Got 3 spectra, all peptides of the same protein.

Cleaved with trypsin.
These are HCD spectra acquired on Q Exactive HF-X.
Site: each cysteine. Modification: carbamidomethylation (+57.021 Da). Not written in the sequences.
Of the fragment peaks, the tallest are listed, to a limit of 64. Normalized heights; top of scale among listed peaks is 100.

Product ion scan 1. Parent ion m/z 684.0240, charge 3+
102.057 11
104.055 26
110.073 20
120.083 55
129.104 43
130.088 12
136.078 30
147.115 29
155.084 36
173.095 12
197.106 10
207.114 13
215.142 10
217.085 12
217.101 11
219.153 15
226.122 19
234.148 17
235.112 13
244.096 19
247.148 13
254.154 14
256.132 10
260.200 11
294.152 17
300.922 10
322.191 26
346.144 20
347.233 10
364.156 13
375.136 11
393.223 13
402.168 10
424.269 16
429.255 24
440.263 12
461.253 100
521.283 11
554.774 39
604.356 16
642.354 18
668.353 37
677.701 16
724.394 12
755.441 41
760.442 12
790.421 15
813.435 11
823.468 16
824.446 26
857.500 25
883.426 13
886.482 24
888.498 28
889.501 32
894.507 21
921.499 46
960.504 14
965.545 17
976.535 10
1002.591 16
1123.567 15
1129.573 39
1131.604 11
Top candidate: KIGVDEIMAGDPGVFQVM(ox)K 0.99
Fragment assignments: 147.115 -> y1; 294.152 -> y2; 393.223 -> y3; 521.283 -> y4; 668.353 -> y5; 824.446 -> y7; 921.499 -> y8; 461.253 -> y8++; 642.354 -> b6; 755.441 -> b7; 886.482 -> b8; 1129.573 -> b11; 129.104 -> y1-H2O; 130.088 -> y1-NH3; 604.356 -> y5-CH4SO; 760.442 -> y7-CH4SO; 857.500 -> y8-CH4SO; 429.255 -> y8-CH4SO++; 244.096 -> int AGD; 254.154 -> int PGV; 375.136 -> int MAGD; 102.057 -> imm E; 104.055 -> imm M; 120.083 -> imm F

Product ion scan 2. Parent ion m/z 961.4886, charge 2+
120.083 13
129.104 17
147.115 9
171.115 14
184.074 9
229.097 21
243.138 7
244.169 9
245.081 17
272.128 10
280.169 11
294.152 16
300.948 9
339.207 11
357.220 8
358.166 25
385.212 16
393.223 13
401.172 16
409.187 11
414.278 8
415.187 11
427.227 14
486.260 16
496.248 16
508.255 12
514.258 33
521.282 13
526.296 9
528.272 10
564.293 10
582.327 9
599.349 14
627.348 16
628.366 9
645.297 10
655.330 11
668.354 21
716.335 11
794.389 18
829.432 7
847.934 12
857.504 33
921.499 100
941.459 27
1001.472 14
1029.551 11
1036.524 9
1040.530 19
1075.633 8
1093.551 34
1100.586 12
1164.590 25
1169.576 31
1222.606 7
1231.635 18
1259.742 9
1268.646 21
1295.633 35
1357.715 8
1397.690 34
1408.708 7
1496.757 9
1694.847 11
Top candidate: IGVDEIMAGDPGVFQVM(ox)K 0.99
Fragment assignments: 147.115 -> y1; 294.152 -> y2; 393.223 -> y3; 521.282 -> y4; 668.354 -> y5; 921.499 -> y8; 1036.524 -> y9; 1093.551 -> y10; 1164.590 -> y11; 1295.633 -> y12; 1408.708 -> y13; 171.115 -> b2; 385.212 -> b4; 514.258 -> b5; 627.348 -> b6; 829.432 -> b8; 1001.472 -> b10; 129.104 -> y1-H2O; 857.504 -> y8-CH4SO; 1029.551 -> y10-CH4SO; 1100.586 -> y11-CH4SO; 1231.635 -> y12-CH4SO; 496.248 -> b5-H2O; 357.220 -> a4; 486.260 -> a5; 599.349 -> a6; 272.128 -> int GVD; 358.166 -> int DEI; 401.172 -> int GVDE; 120.083 -> imm F

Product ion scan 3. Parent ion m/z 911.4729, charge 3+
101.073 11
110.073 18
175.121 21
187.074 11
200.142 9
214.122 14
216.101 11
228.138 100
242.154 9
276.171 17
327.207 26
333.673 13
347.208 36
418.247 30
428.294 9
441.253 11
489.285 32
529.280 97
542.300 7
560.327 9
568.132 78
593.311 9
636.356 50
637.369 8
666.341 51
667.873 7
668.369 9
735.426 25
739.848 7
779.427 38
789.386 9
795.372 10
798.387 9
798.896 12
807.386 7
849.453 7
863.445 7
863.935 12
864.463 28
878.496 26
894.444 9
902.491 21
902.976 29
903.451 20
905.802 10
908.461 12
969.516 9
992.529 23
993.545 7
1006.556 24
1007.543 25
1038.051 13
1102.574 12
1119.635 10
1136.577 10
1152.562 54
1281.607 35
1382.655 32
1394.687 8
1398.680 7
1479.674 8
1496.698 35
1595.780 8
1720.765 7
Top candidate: GELTEQHLVEFDSQLQVLHPQER 0.99
Fragment assignments: 175.121 -> y1; 529.280 -> y4; 666.341 -> y5; 333.673 -> y5++; 779.427 -> y6; 878.496 -> y7; 1006.556 -> y8; 1119.635 -> y9; 560.327 -> y9++; 667.873 -> y11++; 863.445 -> y14++; 969.516 -> y16++; 1038.051 -> y17++; 849.453 -> y21+++; 187.074 -> b2; 795.372 -> b7; 908.461 -> b8; 1136.577 -> b10; 1398.680 -> b12; 807.386 -> b14++; 863.935 -> b15++; 1102.574 -> b19++; 798.387 -> b14-H2O++; 905.802 -> p-NH3+++; 101.073 -> imm Q; 110.073 -> imm H; 668.369 -> y11++ isotope
Further peaks fit a co-eluting peptide: INVNTECQEVFAAATR/2 at m/z 911.95, with 228.138 -> b2; 276.171 -> y2; 327.207 -> b3; 347.208 -> y3; 418.247 -> y4; 441.253 -> b4; 489.285 -> y5; 542.300 -> b5; 636.356 -> y6; 735.426 -> y7; 992.529 -> y9; 1152.562 -> y10; 1281.607 -> y11; 1382.655 -> y12; 1496.698 -> y13; 1595.780 -> y14

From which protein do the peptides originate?
Peptidase U32 (yrrN, A0A1D2L7X8, Brochothrix thermosphacta).

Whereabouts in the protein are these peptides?
KIGVDEIMAGDPGVFQVMK (84-102), IGVDEIMAGDPGVFQVMK (85-102), GELTEQHLVEFDSQLQVLHPQER (269-291).

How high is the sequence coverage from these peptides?
The covered part amounts to 42 of 306 residues (14%).